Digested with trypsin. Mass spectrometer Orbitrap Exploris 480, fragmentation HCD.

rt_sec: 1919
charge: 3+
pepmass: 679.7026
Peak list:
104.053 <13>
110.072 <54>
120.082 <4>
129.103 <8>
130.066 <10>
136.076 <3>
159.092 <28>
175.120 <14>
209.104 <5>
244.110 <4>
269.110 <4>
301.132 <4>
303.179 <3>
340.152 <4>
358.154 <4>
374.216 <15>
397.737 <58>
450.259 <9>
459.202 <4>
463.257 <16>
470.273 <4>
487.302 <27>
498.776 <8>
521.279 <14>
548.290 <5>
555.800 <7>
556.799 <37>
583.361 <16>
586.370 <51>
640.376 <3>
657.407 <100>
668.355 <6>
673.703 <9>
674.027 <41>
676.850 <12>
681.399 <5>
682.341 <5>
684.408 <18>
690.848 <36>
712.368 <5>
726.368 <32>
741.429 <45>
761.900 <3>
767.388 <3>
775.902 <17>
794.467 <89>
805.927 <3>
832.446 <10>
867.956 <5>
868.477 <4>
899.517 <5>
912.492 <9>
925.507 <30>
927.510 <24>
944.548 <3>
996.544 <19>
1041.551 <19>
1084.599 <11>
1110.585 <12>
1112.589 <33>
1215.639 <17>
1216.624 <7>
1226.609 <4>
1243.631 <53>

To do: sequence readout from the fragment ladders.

Taking the precursor at m/z 679.7026 with its charge of 3+, we get a neutral mass of 2036.086 Da.

Series: y; read from: C-terminus; start: water plus a proton (19.018):
y1 175.120: +156.102 = R
y2 303.179: +128.059 = Q
y3 374.216: +71.037 = A
y4 487.302: +113.086 = L/I
y5 586.370: +99.068 = V
y6 657.407: +71.037 = A
y7 794.467: +137.060 = H
y8 925.507: +131.040 = M
y9 996.544: +71.037 = A
y10 1110.585: +114.041 = N
Between the last y ion and the whole peptide (MH+): 926.51 = an unresolved gap

b series, N-terminal residue first, counted from a proton (1.007):
b? 470.273: +469.266 = an unresolved gap
b? 583.361: +113.088 = L/I
b? 684.408: +101.047 = T
b? 741.429: +57.021 = G
b? 927.510: +186.081 = W
b? 1041.551: +114.041 = N
b? 1112.589: +71.038 = A
b? 1243.631: +131.042 = M

These singly charged ions give only part of the sequence: (469.266 Da)LTGWNAMHAVLAQR. L = Leu or Ile.

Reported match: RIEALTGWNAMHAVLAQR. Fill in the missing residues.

- RIEA: calculated 469.265, observed 469.266
Whole peptide: calculated 2036.074 Da, measured 2036.086.

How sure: very strong
Interpreted peaks: 175.120 y1 | 303.179 y2 | 374.216 y3 | 487.302 y4 | 586.370 y5 | 657.407 y6 | 794.467 y7 | 397.737 y7^2 | 925.507 y8 | 463.257 y8^2 | 996.544 y9 | 498.776 y9^2 | 1110.585 y10 | 555.800 y10^2 | 470.273 b4 | 583.361 b5 | 684.408 b6 | 741.429 b7 | 927.510 b8 | 1041.551 b9 | 521.279 b9^2 | 1112.589 b10 | 556.799 b10^2 | 1243.631 b11 | 690.848 b12^2 | 726.368 b13^2 | 775.902 b14^2 | 832.446 b15^2 | 867.956 b16^2 | 640.376 y6-17 | 548.290 b10-17^2 | 1226.609 b11-17 | 682.341 b12-17^2 | 767.388 b14-17^2 | 899.517 a8 | 1084.599 a10 | 1215.639 a11 | 673.703 precursor-18^3 | 674.027 precursor-17^3 | 209.104 int(HA) | 244.110 int(GW) | 269.110 int(MH) | 301.132 int(WN) | 358.154 int(GWN) | 459.202 int(TGWN) | 104.053 imm(M) | 110.072 imm(H) | 159.092 imm(W)